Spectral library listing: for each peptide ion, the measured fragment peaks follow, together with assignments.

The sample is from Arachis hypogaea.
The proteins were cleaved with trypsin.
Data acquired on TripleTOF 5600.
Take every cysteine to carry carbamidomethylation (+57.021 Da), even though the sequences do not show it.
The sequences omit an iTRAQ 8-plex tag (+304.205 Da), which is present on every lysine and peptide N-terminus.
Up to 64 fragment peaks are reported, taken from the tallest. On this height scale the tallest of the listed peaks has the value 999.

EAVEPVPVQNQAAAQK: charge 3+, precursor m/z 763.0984
110.072 387
143.100 277
161.112 277
163.103 492
169.131 384
201.178 388
219.188 623
305.211 293
312.132 194
325.193 234
362.231 222
420.244 179
434.258 387 b1
451.313 780 y1
498.201 179
505.286 275 b2
538.359 235
563.280 289
599.358 276
604.343 499
650.421 402 y3
674.895 347
682.341 222
721.455 623 y4
733.406 943 b4
748.402 278
792.472 566
802.423 289
830.473 362
849.413 222
862.476 275
920.991 219
928.535 167
929.494 387
929.538 999 b6
931.522 164
996.456 165
1034.564 274
1125.643 219 b8
1146.508 180
1172.497 179
1223.684 274
1235.647 223
1253.725 234 b9
1341.744 110 y10-NH3
1380.743 111
1384.837 110
1387.798 110
1433.748 289
1524.835 716
1526.867 794
1543.908 221
1567.871 234
2775.875 185
Chance of being right: 0.99

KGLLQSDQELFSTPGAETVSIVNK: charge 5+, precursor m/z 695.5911
127.089 138
136.075 265
143.100 299
145.104 454
147.110 160
155.082 370
161.111 181
173.130 209
175.118 132
198.128 120
201.127 216
201.181 803
203.185 262
217.099 134
219.190 564
219.202 168
221.198 139
226.118 509 int(PGA)
258.117 127
304.164 300
305.219 202
327.168 202
330.144 279
355.166 453
419.250 272
438.207 286
451.314 363 y1
451.334 286
456.204 209 int(PGAET)
532.331 285
532.354 195
537.269 146
538.352 126
548.328 188 y2-NH3
555.285 151
565.356 596 y2
624.297 124
645.423 202
664.426 616 y3
675.910 572 b7^2
689.439 140
737.505 169
737.518 167 b1
794.529 302 b2
804.455 999 b9^2
864.527 132 y5
879.627 237 a3
907.590 202
907.616 183 b3
907.626 320
1020.685 279 b4
1046.639 133 y7-H2O
1148.751 387 b5
1235.794 208 b6
1351.794 209
1367.840 139
1418.817 140 y11
1478.882 670 b8
1589.899 145 b9-H2O
1608.946 211
1609.906 143
1693.010 163
1720.006 419
1721.050 188
Chance of being right: 0.99

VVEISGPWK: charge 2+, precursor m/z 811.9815
136.074 129
143.100 168
145.111 67
161.112 73
162.094 59
175.120 80
201.182 280
202.183 72
203.183 96
205.189 100
219.191 270
223.199 64
285.149 58
288.205 95
305.209 179
376.289 68 a1
404.279 687 b1
405.272 50
405.295 50
418.304 72
420.234 84
451.294 73
451.324 268 y1
503.330 98
503.351 145 b2
534.278 106
574.293 69
604.392 83 a3
632.388 397 b3
633.372 56
642.300 71
647.370 135
734.436 128 y3
740.388 62
745.380 61
745.464 196 b4
745.499 85
746.434 50
747.437 75
750.412 52
790.427 52
791.471 148 y4
814.468 64
832.488 50
832.518 56 b5
878.473 100
878.505 155 y5
889.488 55
889.557 57
909.501 89
912.534 56
991.583 72 y6
1120.611 122 y7
1219.684 61
1219.704 164 y8
1318.700 94
1318.751 151
1318.765 134
1318.785 324
1318.813 61
1404.817 135
1476.862 61
1623.939 999
2432.337 175
Chance of being right: 0.99